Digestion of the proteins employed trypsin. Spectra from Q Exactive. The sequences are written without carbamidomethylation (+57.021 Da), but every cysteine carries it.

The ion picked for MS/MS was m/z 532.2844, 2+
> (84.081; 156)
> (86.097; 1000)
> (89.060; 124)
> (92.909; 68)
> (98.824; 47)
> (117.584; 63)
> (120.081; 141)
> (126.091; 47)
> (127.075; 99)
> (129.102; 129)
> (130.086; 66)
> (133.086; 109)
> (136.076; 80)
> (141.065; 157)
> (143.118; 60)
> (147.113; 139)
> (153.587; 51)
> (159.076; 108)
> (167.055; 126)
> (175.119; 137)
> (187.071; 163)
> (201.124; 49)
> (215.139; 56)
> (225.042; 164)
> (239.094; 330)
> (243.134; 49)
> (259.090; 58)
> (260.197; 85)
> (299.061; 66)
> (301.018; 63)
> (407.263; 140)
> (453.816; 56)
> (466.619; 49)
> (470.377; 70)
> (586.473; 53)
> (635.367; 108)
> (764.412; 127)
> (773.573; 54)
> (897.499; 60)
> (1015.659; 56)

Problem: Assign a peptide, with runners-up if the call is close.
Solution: ADLEEVFLK
Estimated probability: 0.99

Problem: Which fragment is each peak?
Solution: y1 at 147.113, y2 at 260.197, y3 at 407.263, y5 at 635.367, y6 at 764.412, b2 at 187.071, y1-H2O at 129.102, y1-NH3 at 130.086, a2 at 159.076, int. LE-CO at 215.139, int. LE at 243.134, int. EE at 259.090, immonium K-NH3 at 84.081, immonium L/I at 86.097, immonium F at 120.081

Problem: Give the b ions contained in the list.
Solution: b2.